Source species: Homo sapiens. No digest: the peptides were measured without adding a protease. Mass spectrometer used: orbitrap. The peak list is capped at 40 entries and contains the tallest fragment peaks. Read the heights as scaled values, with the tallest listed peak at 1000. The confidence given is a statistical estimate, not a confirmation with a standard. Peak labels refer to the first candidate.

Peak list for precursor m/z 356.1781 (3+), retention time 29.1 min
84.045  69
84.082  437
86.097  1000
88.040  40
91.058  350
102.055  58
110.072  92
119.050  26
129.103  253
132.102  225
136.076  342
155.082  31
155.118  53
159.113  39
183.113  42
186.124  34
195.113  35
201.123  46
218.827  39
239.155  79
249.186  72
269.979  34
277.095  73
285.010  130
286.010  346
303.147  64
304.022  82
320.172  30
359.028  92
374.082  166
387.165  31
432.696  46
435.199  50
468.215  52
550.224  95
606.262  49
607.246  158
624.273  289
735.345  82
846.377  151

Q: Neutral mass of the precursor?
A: The m/z less the proton mass (1.00728), all multiplied by 3, is 1065.512 Da.

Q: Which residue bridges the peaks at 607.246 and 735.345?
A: The distance between the peaks is 128.099, which fits the residue mass of lysine (K), 128.095.

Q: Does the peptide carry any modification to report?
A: No modifications to list.

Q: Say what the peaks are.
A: 132.10 [y1 +L], 320.17 [b2 +YR], 435.20 [b3 +D], 550.22 [b4 +D], 607.25 [b5 +G], 735.35 [b6 +K], 432.70 [b7^2 +E], 468.22 [b8^2 +A], 303.15 [b2-NH3], 846.38 [b7-H2O], 186.12 [int GK], 387.17 [int RDD], 84.05 [imm E-H2O], 84.08 [imm K-NH3], 86.10 [imm L/I], 88.04 [imm D], 102.06 [imm E], 136.08 [imm Y]

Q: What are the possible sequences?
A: YRDDGKEAL, 99%

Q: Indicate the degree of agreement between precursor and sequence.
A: Error +3.2 ppm vs. calculated m/z 356.1770.